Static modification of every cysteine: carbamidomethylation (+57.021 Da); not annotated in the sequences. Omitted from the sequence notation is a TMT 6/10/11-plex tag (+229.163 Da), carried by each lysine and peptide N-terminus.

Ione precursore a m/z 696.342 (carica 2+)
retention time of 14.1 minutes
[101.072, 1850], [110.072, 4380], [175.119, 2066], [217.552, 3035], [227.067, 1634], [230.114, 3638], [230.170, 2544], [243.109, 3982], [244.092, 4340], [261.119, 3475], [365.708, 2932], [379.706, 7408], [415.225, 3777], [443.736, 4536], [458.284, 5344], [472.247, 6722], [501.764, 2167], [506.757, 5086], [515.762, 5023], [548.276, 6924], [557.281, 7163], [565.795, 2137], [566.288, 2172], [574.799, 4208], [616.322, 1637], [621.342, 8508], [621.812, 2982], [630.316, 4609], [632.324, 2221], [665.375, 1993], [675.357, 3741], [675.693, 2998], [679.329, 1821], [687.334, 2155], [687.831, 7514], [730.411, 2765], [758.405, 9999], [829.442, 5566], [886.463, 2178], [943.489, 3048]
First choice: VEYHAGGSTQN (99%)
Modified residues: only the fixed ones
Monoisotopic mass: 1390.6680 Da
Explained intensity: 69%
Bond coverage: 9 of 10
From protein: Adenosine kinase (Adk, Q64640)
Taxon: Rattus norvegicus
Measured neutral mass: 1390.669 Da
Cleavage: one end was not made by the enzyme
Peak labels:
b(4) 758.41
b(3) 621.34
prec-NH3 2+ 687.83
b(9)-H2O 2+ 557.28
b(7) 2+ 472.25
b(5) 829.44
b(2) 458.28
b(8)-H2O 2+ 506.76
b(8) 2+ 515.76
b(10) 2+ 630.32
b(6) 2+ 443.74
immonium H 110.07
y(2)-NH3 244.09
y(2)-H2O 243.11
b(5) 2+ 415.23
internal TQ 230.11
y(2) 261.12
b(7) 943.49
a(4) 730.41
intact tag 230.17
b(6) 886.46
b(9) 2+ 566.29
prec-H2O 2+ 687.33
immonium Q 101.07

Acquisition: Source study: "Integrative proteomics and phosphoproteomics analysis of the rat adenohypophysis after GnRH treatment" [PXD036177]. The origin of the sample is Rattus norvegicus. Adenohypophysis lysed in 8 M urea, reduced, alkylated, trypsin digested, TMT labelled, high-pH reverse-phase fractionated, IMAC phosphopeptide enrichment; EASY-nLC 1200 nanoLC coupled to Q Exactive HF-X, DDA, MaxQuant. Recorded for this sample: material: adenohypophysis; multiplexed conditions: negative control and GnRH (gonadorelin) treated. Enzymatic digestion was performed using trypsin. The data were collected using HCD fragmentation.